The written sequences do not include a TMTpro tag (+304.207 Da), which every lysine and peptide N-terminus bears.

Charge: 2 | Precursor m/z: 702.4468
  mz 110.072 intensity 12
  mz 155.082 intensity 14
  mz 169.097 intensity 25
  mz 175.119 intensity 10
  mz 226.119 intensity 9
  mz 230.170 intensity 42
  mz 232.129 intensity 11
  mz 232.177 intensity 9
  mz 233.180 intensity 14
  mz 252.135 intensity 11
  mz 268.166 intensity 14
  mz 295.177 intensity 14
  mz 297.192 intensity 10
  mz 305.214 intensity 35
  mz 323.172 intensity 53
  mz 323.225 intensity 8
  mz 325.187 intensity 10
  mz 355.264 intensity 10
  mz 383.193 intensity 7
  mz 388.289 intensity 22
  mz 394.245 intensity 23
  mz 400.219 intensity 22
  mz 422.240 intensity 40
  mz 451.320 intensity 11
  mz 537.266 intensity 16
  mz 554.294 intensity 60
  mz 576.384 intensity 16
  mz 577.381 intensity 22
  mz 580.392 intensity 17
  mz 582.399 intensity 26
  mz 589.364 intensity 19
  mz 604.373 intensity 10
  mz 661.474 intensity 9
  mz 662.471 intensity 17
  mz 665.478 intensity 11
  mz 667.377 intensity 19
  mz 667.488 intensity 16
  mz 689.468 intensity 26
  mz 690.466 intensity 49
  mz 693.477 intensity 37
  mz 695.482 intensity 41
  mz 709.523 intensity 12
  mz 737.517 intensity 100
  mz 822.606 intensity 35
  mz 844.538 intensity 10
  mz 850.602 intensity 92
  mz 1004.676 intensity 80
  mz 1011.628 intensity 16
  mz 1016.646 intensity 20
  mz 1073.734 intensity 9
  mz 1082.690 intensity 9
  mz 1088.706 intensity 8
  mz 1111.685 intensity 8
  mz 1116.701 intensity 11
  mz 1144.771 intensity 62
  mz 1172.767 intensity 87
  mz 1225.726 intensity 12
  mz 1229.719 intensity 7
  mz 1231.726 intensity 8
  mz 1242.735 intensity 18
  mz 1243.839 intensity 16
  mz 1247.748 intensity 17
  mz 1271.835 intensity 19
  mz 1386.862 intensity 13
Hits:
1. KLPGPAVN (prob. 95%)
Calculated mass: 1402.8793 Da | Mass error: -0.2 ppm | Intensity explained: 53% | Source protein: Small muscular protein (SMPX, Q9UHP9) | Protein positions: 62-69 | Organism: Homo sapiens | Measured neutral mass: 1402.879 Da
Fragment annotation: internal GPA 226.119, y2 232.129, internal PGP 252.135, internal LPG 268.166, whole tag 305.214, internal PGPA 323.172, internal GPAV 325.187, y4-NH3 383.193, y4 400.219, internal PGPAV 422.240, y6-NH3 537.266, y6 554.294, y7 667.377, a1 709.523, b1 737.517, a2 822.606, b2 850.602, b4 1004.676, a6 1144.771, b6 1172.767, a7 1243.839, b7 1271.835

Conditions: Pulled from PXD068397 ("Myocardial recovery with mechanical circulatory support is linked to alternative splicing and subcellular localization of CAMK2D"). Sampled organism(s): Homo sapiens. The digestion used trypsin. The experiment used Q Exactive HF-X as its mass spectrometer. Peaks come from MaxQuant's processed lists, in which most multiply charged fragments are given as 1+.